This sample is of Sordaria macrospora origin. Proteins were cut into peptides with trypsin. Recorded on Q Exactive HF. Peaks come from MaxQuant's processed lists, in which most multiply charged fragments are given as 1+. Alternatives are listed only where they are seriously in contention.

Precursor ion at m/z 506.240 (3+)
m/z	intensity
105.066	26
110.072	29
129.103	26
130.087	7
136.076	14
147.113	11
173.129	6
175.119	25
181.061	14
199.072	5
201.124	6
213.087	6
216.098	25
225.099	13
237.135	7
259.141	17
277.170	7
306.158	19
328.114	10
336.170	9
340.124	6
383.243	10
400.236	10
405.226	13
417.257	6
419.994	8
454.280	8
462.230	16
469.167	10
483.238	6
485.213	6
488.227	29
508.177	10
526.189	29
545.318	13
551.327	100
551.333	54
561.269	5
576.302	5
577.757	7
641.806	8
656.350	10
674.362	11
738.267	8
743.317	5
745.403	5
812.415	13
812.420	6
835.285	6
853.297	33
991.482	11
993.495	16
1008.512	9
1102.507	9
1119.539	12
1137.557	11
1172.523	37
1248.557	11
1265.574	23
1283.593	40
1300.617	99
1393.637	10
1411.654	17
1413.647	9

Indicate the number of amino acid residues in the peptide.
14 residues long.

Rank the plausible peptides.
#1 HSDEGPDDLPAHVK 0.99

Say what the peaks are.
y1 = 147.113, y3 = 383.243, y4 = 454.280, y5 = 551.327, b2 = 225.099, b3 = 340.124, b4 = 469.167, b5 = 526.189, b7 = 738.267, b8 = 853.297, y1-H2O = 129.103, y1-NH3 = 130.087, b5-H2O = 508.177, b8-H2O = 835.285, int(PAH) = 306.158, int(PDD) = 328.114, int(PAHV) = 405.226, imm(H) = 110.072

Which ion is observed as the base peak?
It is y5 at m/z 551.327: the last 5 residues (PAHVK), charge 1+.